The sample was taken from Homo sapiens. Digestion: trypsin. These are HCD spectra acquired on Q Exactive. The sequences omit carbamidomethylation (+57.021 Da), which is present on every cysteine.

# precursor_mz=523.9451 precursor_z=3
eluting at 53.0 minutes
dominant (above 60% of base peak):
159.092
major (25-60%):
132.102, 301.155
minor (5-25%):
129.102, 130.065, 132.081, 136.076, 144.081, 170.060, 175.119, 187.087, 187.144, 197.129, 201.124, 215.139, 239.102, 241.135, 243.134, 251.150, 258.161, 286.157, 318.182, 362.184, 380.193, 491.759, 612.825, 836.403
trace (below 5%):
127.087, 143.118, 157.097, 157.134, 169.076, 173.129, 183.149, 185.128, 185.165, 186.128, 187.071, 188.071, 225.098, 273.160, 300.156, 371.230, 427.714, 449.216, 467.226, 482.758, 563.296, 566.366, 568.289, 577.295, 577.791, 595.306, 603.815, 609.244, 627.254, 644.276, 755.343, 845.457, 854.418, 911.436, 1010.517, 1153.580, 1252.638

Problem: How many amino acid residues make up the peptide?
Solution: 13 amino acid residues.

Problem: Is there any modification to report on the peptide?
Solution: No reportable modification.

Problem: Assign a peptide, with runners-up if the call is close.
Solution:
1. EIHSCKVLEGVWI, probability 99%

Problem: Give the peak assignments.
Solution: {"y1+": 132.102, "y2+": 318.182, "b2+": 243.134, "b3+": 380.193, "b4+": 467.226, "b5+": 627.254, "b7+": 854.418, "b7++": 427.714, "b10+": 1153.580, "b11+": 1252.638, "b3-H2O+": 362.184, "b4-H2O+": 449.216, "b5-H2O+": 609.244, "b7-H2O+": 836.403, "b10-H2O++": 568.289, "a2+": 215.139, "int GV-CO": 129.102, "int GV": 157.097, "int EG": 187.071, "int HS": 225.098, "int IH": 251.150, "int VW-CO": 258.161, "int VW": 286.157, "int LEG": 300.156, "imm(W)": 159.092}

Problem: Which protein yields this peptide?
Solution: Gamma-crystallin S (CRYGS, P22914), residues 126 to 138.

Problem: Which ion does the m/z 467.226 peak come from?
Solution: That peak, m/z 467.226, is b4+: the first 4 residues (EIHS), charge 1+.

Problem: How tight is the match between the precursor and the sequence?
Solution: Theory gives m/z 523.9413; the error is then +7.2 ppm.

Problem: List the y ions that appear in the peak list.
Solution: y1 and y2.